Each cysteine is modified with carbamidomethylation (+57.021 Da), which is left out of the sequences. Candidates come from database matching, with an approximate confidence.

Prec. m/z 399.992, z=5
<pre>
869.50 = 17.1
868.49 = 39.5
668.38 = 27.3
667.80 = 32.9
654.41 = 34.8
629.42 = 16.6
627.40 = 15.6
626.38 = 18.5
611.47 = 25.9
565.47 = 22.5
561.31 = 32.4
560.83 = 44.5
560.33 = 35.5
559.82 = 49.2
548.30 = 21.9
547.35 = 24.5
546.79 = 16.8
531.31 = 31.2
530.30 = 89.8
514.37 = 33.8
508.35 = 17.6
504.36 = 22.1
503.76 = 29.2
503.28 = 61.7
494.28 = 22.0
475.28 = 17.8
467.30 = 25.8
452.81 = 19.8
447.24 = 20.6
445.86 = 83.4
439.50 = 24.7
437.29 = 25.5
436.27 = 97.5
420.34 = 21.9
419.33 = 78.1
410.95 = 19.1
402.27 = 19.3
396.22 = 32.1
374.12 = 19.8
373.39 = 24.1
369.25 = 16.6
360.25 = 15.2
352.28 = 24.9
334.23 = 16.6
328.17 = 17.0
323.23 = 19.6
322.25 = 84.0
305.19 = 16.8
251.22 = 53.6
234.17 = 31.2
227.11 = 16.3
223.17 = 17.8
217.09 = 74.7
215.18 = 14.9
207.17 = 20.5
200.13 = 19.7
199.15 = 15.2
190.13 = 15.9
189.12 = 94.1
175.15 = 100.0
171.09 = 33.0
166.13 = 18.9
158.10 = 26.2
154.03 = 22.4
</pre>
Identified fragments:
175.15	y1 +R
322.25	y2 +F
436.27	y3 +N
565.47	y4 +E
217.09	b2 +SE
467.30	b4 +LH
234.17	b4++
667.80	b11++
445.86	b11+++
158.10	y1-NH3
547.35	y4-H2O
199.15	b2-H2O
189.12	a2
305.19	y2-NH3 or b5-H2O++
437.29	y3 13C
ID: SELHCDKLHVDPENFR
P(correct): 99%
Other contenders: n/a
Mods: only the fixed ones
Calculated mass: 1994.9269 Da
Matched intensity: 36%
Measured neutral mass: 1994.924 Da
Residues the ladder does not order: S1-E2, L3-H4, C5-D11

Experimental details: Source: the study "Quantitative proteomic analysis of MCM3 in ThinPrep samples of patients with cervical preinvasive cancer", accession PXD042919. Organism(s): Homo sapiens. Pilot clinical proteomics study testing whether proteins measured in residual ThinPrep cervical cytology samples (notably MCM3 and EVPL) can discriminate women with no lesion (NILM), ASC-US and low-grade lesion or worse (≥LSIL). These runs are the label-free DDA shotgun analyses of individual patient ThinPrep samples, measured in monthly batches on two Orbitrap instruments; targeted PRM was used for quantification. Experimental condition: material: cervical cytology cells (ThinPrep liquid-based sample); method: Orbitrap Fusion, DDA. Proteolysis: trypsin. Fragment masses are of low resolution, good to about 0.5 m/z.